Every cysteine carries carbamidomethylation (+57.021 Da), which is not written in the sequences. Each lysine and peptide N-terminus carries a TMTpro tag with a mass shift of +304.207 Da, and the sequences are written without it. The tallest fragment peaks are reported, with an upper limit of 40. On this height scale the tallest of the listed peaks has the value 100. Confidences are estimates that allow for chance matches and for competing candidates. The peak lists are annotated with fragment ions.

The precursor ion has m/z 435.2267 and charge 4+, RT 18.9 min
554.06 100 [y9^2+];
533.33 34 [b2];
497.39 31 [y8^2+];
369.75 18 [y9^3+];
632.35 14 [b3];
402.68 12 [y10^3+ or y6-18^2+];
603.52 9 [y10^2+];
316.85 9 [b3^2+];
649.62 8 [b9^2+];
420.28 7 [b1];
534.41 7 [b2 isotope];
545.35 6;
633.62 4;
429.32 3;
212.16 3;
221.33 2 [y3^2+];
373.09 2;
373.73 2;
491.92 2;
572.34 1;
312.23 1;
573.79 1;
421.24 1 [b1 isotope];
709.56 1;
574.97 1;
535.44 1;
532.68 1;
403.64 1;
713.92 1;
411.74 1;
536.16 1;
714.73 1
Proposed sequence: DIVLNGHEDEHR (prob. 0.99)
Modified residues: only the fixed ones
Monoisotopic mass: 1736.8767 Da
Error: +0.6 ppm
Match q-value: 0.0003
Species: Mus musculus
Measured neutral mass: 1736.878 Da
Stretches of unproven order: N5-D9, E10-R12

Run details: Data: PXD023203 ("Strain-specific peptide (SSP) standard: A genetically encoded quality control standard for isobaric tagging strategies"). Sample from Mus musculus. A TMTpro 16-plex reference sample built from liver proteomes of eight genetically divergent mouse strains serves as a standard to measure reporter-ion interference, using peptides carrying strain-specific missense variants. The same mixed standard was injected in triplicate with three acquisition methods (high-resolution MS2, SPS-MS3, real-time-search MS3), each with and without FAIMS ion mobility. Sample details: material: liver; mixed channels: liver from 8 mouse strains (129S1/SvImJ, A/J, C57BL/6J, CAST/EiJ, NOD/ShiLtJ, NZO/HlLtJ, PWK/PhJ, WSB/EiJ). Cleavage enzyme: trypsin. Precursors were fragmented using CID; instrument: Orbitrap Eclipse. The fragment scans are low resolution (about ±0.5 m/z).